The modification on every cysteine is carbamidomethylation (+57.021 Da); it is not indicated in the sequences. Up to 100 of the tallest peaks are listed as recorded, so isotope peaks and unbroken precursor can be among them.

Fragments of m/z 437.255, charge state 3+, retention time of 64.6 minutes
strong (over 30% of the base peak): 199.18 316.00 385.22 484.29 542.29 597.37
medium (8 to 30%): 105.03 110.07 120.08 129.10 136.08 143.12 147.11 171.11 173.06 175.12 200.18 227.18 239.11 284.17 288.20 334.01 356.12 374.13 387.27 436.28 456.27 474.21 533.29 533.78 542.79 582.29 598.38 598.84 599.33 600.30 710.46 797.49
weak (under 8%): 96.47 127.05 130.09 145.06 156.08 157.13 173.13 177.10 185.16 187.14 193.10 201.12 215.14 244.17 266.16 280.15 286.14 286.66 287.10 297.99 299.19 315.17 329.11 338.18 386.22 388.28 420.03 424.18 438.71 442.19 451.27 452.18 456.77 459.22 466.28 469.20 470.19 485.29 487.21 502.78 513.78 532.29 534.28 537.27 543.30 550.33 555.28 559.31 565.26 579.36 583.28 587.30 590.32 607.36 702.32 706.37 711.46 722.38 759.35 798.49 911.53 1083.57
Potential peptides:
* LLGDNSLLVTHK (99%)
Mods: none
Chemical formula: C58H100N16O18
Calculated monoisotopic mass: 1308.7402 Da
Matched intensity: 61%
Cleavages seen: 11 of 11
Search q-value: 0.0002
Protein: Acetyl-CoA carboxylase (WBGene00095227, A0A2A6CU41)
Residues: 709-720
Species: Pristionchus pacificus
Fragment assignments:
147.11: y1
284.17: y2
385.22: y3
484.29: y4
597.37: y5
299.19: y5++
710.46: y6
797.49: y7
911.53: y8
456.27: y8++
513.78: y9++
1083.57: y10
542.29: y10++
598.84: y11++
227.18: b2
600.30: b6
129.10: y1-H2O
130.09: y1-NH3
266.16: y2-H2O
466.28: y4-H2O
579.36: y5-H2O
533.29: y10-H2O++
533.78: y10-NH3++
590.32: y11-NH3++
582.29: b6-H2O
199.18: a2
143.12: int. LG-CO
145.06: int. GD-CO
171.11: int. LG
173.06: int. GD
173.13: int. SL-CO
201.12: int. SL
239.11: int. TH
286.14: int. LGD
287.10: int. GDN
315.17: int. NSL
338.18: int. VTH
374.13: int. GDNS
451.27: int. LVTH
110.07: imm H
200.18: a2 isotope
386.22: y3 isotope
456.77: y8++ isotope
485.29: y4 isotope
534.28: y10-NH3++ isotope
542.79: y10++ isotope
543.30: y10++ 2nd isotope
598.38: y5 isotope
599.33: y11++ isotope
711.46: y6 isotope
798.49: y7 isotope

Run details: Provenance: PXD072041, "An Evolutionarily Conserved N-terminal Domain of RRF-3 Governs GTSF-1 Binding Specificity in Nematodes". Species listed for the study: Caenorhabditis briggsae and Pristionchus pacificus. Conditions of this sample: material: whole animals (gravid adults); genotype: wild type; treatment: IgG control (rabbit IgG); time: adult; extract: immunoprecipitation. The protease here was trypsin. Instrument = Q Exactive Plus; fragmentation = HCD.